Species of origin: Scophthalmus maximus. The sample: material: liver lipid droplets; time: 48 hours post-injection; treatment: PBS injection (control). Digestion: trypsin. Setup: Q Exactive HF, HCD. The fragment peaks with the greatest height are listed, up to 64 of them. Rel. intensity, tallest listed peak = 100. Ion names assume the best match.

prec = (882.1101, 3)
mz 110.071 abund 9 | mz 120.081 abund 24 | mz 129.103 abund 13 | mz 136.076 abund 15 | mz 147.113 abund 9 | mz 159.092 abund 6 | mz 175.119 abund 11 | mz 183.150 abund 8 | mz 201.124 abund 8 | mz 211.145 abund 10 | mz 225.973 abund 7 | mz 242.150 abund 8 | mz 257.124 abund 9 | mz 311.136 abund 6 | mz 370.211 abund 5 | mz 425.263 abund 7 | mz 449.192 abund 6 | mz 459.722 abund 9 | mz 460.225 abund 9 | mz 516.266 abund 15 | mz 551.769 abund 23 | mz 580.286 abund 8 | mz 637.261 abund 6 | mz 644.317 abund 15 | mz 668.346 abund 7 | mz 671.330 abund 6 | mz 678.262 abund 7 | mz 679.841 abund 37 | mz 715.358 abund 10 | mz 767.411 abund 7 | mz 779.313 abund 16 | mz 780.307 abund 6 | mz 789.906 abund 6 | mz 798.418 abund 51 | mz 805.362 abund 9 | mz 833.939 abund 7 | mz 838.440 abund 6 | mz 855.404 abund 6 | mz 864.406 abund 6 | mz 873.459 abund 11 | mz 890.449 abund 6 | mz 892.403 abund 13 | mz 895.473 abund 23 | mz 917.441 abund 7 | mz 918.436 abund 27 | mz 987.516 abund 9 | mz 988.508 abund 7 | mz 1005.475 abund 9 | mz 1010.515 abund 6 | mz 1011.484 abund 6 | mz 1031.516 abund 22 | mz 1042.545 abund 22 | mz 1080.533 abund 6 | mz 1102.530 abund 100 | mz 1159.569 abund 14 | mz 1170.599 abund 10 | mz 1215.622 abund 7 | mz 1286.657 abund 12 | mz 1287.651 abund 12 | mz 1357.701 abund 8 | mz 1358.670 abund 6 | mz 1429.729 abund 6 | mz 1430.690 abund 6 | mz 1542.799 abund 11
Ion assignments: 175.119 (y1 +R), 449.192 (y3 +NC[+57.0215]), 678.262 (y5 +ND), 779.313 (y6 +T), 892.403 (y7 +L), 1005.475 (y8 +L), 1102.530 (y9 +P), 551.769 (y9++), 1215.622 (y10 +L), 1286.657 (y11 +A), 1357.701 (y12 +A), 637.261 (b6), 805.362 (b8 +PA), 918.436 (b9 +L), 459.722 (b9++), 1031.516 (b10 +L), 516.266 (b10++), 1159.569 (b11 +Q), 580.286 (b11++), 1287.651 (b12 +Q), 644.317 (b12++), 1358.670 (b13 +A), 679.841 (b13++), 1429.729 (b14 +A), 715.358 (b14++), 1542.799 (b15 +L), 671.330 (b13-NH3++), 183.150 (internal-LP-CO), 211.145 (internal-LP), 242.150 (internal-LQ), 257.124 (internal-QQ), 370.211 (internal-LQQ), 110.071 (imm(H)), 460.225 (b9++ M+1)
Leading candidate: HN[+0.9840]APDTPALLQQAALPLLTNDNC[+57.0215]R (confidence 90%)
Molecular formula: C112H182N34O38S; Calculated mass: 2643.3075 Da; Precursor error: +0.4 ppm; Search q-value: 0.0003; Measured neutral mass: 2643.308 Da